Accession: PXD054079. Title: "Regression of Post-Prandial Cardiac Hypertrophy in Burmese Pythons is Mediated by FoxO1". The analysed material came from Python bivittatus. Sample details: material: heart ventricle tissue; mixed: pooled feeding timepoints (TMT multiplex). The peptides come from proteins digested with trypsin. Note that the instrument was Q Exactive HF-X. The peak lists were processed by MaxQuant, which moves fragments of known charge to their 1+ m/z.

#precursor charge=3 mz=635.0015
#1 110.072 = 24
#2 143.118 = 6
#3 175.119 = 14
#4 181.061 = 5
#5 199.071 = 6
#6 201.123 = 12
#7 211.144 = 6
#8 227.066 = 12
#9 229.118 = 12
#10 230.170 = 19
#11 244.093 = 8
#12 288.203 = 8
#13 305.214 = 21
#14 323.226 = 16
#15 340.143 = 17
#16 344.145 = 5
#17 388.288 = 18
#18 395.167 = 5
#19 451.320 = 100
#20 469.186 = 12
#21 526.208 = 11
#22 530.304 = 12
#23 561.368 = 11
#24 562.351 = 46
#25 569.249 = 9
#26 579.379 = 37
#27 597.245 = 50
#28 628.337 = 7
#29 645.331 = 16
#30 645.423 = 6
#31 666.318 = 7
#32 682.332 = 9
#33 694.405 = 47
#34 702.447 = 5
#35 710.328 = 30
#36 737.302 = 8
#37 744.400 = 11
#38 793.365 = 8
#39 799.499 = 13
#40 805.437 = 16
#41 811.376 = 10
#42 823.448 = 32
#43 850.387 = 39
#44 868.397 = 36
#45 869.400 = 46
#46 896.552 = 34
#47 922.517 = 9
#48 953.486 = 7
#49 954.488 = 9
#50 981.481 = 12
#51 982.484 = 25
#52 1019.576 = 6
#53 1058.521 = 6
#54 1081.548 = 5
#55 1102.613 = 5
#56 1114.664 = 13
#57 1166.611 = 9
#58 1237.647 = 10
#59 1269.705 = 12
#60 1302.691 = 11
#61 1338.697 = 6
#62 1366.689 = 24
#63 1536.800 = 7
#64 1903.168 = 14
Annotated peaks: 451.320 [y1 +K[TMTpro]], 579.379 [y2 +Q], 694.405 [y3 +D], 823.448 [y4 +E], 922.517 [y5 +V], 340.143 [b3 +MAH], 469.186 [b4 +E], 526.208 [b5 +G], 597.245 [b6 +A], 710.328 [b7 +I], 811.376 [b8 +T], 868.397 [b9 +G], 981.481 [b10 +I], 561.368 [y2-H2O], 562.351 [y2-NH3], 805.437 [y4-H2O], 793.365 [b8-H2O], 850.387 [b9-H2O], 569.249 [a6], 682.332 [a7], 953.486 [a10], 201.123 [int. VE-CO], 229.118 [int. VE], 244.093 [int. DQ], 344.145 [int. VED], 395.167 [int. AHEG], 110.072 [H immonium], 305.214 [whole tag], 954.488 [a10+i]
Ranked matches:
1) MAHEGAITGIVEDQK[TMTpro] [high, 99%]
Modified residues: a TMTpro tag on K15; Chemical formula: C75[13C]7H136N20[15N]2O27S; Mass error: -0.8 ppm; Bond coverage: 12 of 14; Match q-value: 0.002; Source protein: Titin (TTN, A0A9F5I8Y1); Neutral mass: 1901.983 Da; Residues whose order the peaks leave open: M1-H3